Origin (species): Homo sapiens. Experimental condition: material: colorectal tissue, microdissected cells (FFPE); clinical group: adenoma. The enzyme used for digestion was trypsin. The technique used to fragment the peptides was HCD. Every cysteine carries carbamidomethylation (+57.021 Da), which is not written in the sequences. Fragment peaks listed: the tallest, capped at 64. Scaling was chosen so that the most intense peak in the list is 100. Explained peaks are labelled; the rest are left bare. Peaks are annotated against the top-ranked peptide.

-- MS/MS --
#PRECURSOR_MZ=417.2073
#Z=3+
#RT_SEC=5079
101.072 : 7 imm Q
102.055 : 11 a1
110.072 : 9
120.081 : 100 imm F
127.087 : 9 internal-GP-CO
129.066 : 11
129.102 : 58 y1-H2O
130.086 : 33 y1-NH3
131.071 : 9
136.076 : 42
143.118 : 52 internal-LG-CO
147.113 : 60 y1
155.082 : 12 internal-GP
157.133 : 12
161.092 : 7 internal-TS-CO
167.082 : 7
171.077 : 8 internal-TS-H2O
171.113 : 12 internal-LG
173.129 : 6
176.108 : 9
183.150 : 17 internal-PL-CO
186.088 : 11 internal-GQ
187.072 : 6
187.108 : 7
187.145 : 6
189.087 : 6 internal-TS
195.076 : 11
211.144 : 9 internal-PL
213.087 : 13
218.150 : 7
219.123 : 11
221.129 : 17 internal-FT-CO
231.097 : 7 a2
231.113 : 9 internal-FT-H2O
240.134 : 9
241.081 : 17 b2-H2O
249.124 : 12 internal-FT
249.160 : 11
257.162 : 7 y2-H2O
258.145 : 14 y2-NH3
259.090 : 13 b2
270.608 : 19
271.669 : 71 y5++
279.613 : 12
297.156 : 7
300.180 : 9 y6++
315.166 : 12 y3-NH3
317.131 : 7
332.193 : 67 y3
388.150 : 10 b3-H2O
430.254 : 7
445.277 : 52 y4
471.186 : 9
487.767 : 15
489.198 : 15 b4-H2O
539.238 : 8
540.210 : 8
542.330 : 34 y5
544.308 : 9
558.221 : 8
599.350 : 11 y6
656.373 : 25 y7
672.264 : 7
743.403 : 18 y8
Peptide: EEFTSGGPLGQK
Confidence: near certain, 99%
Alternatives: none found
Formula: C54H84N14O20
Monoisotopic mass: 1248.5986 Da
Mass error: +1.2 ppm
Intensity explained: 73%
Bond coverage: 8 of 11
Order not fixed by the main ion series: F3-T4, G10-Q11